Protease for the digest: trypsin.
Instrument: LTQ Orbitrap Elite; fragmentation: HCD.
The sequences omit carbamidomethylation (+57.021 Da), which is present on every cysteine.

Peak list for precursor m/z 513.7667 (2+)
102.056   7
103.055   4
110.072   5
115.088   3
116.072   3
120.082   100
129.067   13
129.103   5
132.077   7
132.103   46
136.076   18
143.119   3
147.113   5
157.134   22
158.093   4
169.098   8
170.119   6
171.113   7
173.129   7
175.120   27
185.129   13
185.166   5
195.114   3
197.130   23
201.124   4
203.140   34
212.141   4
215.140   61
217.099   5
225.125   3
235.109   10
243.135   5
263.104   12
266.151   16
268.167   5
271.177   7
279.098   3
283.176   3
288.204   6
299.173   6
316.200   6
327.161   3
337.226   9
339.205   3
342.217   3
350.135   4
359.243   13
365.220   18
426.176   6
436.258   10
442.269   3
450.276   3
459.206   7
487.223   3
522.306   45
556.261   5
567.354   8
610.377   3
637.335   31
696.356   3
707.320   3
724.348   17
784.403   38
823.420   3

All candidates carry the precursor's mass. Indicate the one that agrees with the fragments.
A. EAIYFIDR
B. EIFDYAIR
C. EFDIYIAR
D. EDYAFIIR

Choose B, EIFDYAIR. Matched b and y fragment ions: 1 for A, 7 for B, 3 for C and 2 for D.

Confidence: secure
Peak labels: a1 (102.06), imm(F) (120.08), imm(Y) (136.08), y1-NH3 (158.09), y1 (175.12), a2 (215.14), b2-H2O (225.13), int(YA) (235.11), b2 (243.14), int(FD) (263.10), y2-NH3 (271.18), int(DY) (279.10), y2 (288.20), y3-NH3 (342.22), int(DYA) (350.14), y3 (359.24), b4-H2O (487.22), y4 (522.31), y5 (637.34), y6 (784.40)
Likely interfering peptide: ALNCPPAVAL [z=2] - y1 (132.10), b2 (185.13), y2 (203.14), b3 (299.17), b4 (459.21), b5 (556.26), y6 (567.35), b7 (724.35), b8 (823.42)